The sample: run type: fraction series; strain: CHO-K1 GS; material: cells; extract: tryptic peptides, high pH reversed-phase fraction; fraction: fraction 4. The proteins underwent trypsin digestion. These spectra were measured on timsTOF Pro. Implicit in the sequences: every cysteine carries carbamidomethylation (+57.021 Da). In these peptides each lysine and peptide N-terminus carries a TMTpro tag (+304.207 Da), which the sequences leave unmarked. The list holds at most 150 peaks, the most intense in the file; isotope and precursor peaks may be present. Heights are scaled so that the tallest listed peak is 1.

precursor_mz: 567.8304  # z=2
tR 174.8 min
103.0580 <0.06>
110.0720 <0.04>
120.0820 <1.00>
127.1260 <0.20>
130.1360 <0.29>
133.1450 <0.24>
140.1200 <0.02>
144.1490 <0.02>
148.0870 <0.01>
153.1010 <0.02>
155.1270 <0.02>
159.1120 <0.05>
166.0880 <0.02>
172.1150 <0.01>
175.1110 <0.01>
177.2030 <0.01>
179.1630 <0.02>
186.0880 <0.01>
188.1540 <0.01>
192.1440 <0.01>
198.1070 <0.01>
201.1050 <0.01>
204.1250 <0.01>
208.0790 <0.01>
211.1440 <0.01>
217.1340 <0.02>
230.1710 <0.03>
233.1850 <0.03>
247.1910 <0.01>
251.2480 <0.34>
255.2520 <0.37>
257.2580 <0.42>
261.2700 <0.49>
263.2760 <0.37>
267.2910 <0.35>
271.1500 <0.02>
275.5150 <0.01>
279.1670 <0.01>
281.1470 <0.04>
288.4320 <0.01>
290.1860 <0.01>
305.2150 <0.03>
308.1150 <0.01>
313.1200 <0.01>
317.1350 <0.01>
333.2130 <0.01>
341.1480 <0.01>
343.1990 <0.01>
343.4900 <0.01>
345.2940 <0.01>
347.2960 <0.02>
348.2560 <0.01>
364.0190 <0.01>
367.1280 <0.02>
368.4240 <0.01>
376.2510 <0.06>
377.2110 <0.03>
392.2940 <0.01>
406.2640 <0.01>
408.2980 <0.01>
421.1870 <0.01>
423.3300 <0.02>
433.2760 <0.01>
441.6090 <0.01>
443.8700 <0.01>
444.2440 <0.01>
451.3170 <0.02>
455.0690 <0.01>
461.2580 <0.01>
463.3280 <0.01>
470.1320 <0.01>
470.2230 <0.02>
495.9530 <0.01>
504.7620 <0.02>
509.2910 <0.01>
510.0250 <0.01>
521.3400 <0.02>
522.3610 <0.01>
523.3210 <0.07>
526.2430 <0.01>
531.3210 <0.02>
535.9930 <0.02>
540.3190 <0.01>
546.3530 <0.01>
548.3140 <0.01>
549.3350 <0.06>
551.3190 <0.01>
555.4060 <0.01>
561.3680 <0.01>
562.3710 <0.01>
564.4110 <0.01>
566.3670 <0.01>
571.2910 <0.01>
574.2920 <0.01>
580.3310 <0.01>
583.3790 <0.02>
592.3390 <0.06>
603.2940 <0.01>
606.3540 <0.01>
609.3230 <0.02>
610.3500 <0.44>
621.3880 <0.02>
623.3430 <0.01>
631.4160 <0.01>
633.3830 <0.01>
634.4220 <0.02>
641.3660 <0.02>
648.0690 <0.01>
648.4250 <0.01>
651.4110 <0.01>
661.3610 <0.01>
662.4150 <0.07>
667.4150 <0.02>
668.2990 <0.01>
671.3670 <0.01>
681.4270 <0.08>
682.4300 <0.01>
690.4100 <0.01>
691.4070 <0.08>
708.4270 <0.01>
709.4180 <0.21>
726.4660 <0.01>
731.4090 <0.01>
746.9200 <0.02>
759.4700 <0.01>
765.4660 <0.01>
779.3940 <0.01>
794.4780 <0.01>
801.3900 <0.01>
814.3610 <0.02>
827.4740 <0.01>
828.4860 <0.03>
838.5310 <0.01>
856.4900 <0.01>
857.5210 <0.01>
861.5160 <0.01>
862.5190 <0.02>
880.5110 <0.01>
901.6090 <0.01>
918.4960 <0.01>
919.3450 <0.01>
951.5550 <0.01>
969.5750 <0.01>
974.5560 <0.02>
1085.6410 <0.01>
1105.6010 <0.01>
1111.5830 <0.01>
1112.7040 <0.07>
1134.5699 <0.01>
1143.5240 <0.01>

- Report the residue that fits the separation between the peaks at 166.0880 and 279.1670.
  gap=113.0790; residue=leucine or isoleucine (L/I); residue mass=113.0841

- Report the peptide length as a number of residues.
  Residue count: 7.

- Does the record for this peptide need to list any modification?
  Modifications to report: none.

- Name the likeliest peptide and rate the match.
  AFSVFLF, probability 90%

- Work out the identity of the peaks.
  [(120.08, "imm F"), (127.13, "tag reporter"), (130.14, "tag reporter"), (133.15, "tag reporter"), (166.09, "y1"), (279.17, "y2"), (305.22, "cleaved tag"), (348.26, "a1"), (376.25, "b1"), (523.32, "b2"), (592.34, "b3-H2O"), (610.35, "b3"), (681.43, "a4"), (682.43, "a4+i"), (691.41, "b4-H2O"), (709.42, "b4"), (856.49, "b5"), (951.56, "b6-H2O"), (969.58, "b6")]

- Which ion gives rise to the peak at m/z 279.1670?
  mz=279.1670; ion=y2; description=the last 2 residues (LF), charge 1+

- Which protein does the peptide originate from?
  Isopentenyl-diphosphate Delta-isomerase 1 (Idi1, G3GR90), residues 111 to 117.

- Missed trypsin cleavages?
  There are none.

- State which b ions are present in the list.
  b1, b2, b3, b4, b5 and b6.